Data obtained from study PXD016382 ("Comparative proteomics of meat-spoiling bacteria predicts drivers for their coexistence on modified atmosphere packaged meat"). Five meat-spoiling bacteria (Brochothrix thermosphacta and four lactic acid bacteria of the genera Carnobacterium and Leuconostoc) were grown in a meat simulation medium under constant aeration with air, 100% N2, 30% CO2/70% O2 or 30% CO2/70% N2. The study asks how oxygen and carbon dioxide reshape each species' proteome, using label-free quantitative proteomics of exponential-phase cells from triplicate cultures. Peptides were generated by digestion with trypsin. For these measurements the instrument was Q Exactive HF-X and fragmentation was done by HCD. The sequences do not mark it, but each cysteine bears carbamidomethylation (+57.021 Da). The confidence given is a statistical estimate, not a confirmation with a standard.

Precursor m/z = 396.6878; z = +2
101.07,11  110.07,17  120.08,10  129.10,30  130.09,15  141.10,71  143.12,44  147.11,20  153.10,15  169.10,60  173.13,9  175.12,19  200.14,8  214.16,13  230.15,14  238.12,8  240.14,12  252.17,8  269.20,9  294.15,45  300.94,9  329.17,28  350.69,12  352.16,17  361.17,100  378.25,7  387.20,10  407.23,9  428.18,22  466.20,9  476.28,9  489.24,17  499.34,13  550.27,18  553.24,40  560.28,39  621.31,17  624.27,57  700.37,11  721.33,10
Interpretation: APASGDM[+15.9949]K - 99%
Modifications: oxidation on M7
Chemical formula: C31H53N9O13S
Error: +16.0 ppm
Intensity explained: 68%
Neutral mass: 791.361 Da
Cleavage: one end was not made by the enzyme
Order not fixed by the main ion series: G5-D6
Matched peaks: 147.11 y1 | 294.15 y2 | 466.20 y4 | 553.24 y5 | 624.27 y6 | 721.33 y7 | 361.17 y7²⁺ | 169.10 b2 | 240.14 b3 | 129.10 y1-H2O | 130.09 y1-NH3 | 230.15 y2-CH4SO | 489.24 y5-CH4SO | 560.28 y6-CH4SO | 329.17 y7-CH4SO²⁺ | 352.16 y7-H2O²⁺ | 141.10 a2 | 428.18 PASGD internal